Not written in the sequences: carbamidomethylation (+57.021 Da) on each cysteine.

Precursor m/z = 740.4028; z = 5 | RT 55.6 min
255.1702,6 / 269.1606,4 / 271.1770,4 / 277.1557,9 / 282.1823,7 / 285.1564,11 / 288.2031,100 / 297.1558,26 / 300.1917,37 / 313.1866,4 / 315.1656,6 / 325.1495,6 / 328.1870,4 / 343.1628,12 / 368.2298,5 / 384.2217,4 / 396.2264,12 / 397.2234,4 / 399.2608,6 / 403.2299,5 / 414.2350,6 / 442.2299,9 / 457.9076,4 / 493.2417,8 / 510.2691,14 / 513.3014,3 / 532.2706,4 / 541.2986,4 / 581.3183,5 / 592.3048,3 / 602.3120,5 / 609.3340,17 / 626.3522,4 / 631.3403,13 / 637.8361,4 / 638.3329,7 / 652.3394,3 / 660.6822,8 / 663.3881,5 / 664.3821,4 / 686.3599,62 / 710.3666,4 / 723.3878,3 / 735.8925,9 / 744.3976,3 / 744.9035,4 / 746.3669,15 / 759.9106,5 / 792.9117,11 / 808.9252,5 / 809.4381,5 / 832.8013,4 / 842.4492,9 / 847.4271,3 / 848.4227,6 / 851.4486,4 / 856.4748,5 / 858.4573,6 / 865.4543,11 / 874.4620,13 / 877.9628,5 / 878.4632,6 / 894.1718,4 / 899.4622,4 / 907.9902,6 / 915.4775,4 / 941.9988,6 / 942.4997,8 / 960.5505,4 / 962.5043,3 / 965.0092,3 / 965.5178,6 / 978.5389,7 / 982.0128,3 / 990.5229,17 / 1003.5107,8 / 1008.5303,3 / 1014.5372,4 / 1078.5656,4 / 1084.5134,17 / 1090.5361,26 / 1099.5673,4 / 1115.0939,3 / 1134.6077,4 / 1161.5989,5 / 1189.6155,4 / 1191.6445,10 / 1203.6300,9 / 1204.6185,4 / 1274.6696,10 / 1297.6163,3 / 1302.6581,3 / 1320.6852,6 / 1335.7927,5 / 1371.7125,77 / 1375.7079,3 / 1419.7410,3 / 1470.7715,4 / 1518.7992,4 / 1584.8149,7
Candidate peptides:
- SIVVEGGVISDHKGINLPGAAVNVPALSEKDVEDLR, probability 99%
Modifications: none
Formula: C161H269N45O54
Calculated monoisotopic mass: 3696.9687 Da
Share of listed intensity explained: 67%
Residues the ladder does not order: S1-V3, E5-L17, L35-R36
Fragment matches: 288.2031 [y2], 403.2299 [y3], 532.2706 [y4], 631.3403 [y5], 746.3669 [y6], 874.4620 [y7], 1003.5107 [y8], 1090.5361 [y9], 1203.6300 [y10], 602.3120 [y10++], 1274.6696 [y11], 637.8361 [y11++], 1371.7125 [y12], 686.3599 [y12++], 457.9076 [y12+++], 1470.7715 [y13], 735.8925 [y13++], 1584.8149 [y14], 792.9117 [y14++], 842.4492 [y15++], 877.9628 [y16++], 609.3340 [y17+++], 941.9988 [y18++], 990.5229 [y19++], 660.6822 [y19+++], 300.1917 [b3], 399.2608 [b4], 271.1770 [y2-NH3], 982.0128 [y19-NH3++], 282.1823 [b3-H2O], 285.1564 [int(GIN)], 297.1558 [int(PGAA)], 313.1866 [int(VNV)], 328.1870 [int(VVE)], 343.1628 [int(VEGG)], 384.2217 [int(AVNV)], 396.2264 [int(PGAAV)], 510.2691 [int(PGAAVN)], 626.3522 [int(PALSEK)], 878.4632 [y16++ isotope], 942.4997 [y18++ isotope]

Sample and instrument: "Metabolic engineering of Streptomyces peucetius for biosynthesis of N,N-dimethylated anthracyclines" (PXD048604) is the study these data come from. The sample material stems from Streptomyces peucetius subsp. caesius. Proteins were proteolysed with trypsin. Instrument: Q Exactive HF, HCD.